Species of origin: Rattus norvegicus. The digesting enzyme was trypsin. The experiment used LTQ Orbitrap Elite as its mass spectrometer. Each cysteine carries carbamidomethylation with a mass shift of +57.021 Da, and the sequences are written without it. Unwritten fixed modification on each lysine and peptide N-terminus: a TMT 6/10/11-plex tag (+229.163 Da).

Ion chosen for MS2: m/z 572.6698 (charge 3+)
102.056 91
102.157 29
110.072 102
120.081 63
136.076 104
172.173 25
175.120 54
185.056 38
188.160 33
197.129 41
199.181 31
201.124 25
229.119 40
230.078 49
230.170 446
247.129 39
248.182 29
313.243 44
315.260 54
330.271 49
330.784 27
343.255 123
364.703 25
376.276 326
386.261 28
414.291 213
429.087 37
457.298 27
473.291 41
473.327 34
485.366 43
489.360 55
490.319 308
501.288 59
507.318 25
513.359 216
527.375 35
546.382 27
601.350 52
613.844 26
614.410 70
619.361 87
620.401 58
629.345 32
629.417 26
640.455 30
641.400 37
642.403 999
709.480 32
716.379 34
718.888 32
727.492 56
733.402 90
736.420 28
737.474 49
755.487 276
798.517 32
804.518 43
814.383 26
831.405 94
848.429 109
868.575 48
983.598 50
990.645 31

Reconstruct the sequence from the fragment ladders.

The precursor sits at m/z 572.6698 with charge 3+, so the neutral mass is 1714.988 Da.

y ions, from the C-terminus, starting at water plus a proton (19.018):
y1 376.276: +357.258 = K(+229.16)
y2 490.319: +114.043 = N
y3 619.361: +129.042 = E
y4 733.402: +114.041 = N
y5 848.429: +115.027 = D
Beyond the last y ion, up to the whole peptide (MH+): 867.57 = a stretch that the mass alone does not identify

b ions in order from the N-terminus, measured from a proton (1.007):
b1 343.255: +342.248 = L/I with the terminal +229.16
b2 414.291: +71.036 = A
b3 513.359: +99.068 = V
b4 642.403: +129.044 = E
b5 755.487: +113.084 = L/I
b6 868.575: +113.088 = L/I
b7 983.598: +115.023 = D

The peptide that matches is LAVEILDNENK, with a calculated mass of 1714.987 Da. The steps do not tell L from I, so the letters chosen there are not shown by the ladders.

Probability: 99%
Peak assignments: 102.056 immonium E, 201.124 internal-VE-CO, 229.119 internal-VE, 230.078 internal-DN, 230.170 whole tag, 315.260 a1, 343.255 b1, 376.276 y1, 414.291 b2, 473.291 y2-NH3, 485.366 a3, 490.319 y2, 513.359 b3, 601.350 y3-H2O, 614.410 a4, 619.361 y3, 642.403 b4, 716.379 y4-NH3, 727.492 a5, 733.402 y4, 737.474 b5-H2O, 755.487 b5, 831.405 y5-NH3, 848.429 y5, 868.575 b6, 983.598 b7